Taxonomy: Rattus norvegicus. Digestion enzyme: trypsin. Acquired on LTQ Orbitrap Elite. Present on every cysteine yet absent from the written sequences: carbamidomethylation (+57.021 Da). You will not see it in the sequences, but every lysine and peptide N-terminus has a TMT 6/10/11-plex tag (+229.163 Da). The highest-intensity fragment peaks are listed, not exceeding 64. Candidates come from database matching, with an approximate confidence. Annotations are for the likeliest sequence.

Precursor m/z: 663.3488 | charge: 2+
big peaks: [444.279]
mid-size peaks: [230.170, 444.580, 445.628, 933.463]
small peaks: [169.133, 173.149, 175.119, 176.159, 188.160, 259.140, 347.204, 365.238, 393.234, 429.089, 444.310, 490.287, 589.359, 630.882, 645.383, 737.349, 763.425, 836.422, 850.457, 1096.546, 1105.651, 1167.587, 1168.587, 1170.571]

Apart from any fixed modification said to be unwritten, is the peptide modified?
No, there is none to report.

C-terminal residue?
Arginine, i.e. R.

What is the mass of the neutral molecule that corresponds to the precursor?
1324.683 Da [(m/z − 1.00728) × 2].

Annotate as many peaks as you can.
| m/z | ion |
|---|---|
| 175.119 | y1 +R |
| 347.204 | y3 +AT |
| 737.349 | y7 |
| 836.422 | y8 +V |
| 933.463 | y9 +P |
| 393.234 | b1 +Y |
| 490.287 | b2 +P |
| 589.359 | b3 +V |
| 763.425 | b5 +SS |
| 850.457 | b6 +S |
| 259.140 | y2-NH3 |
| 365.238 | a1 |
| 230.170 | tag ion |

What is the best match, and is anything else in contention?
YPVSSSEATR (confidence 0.99)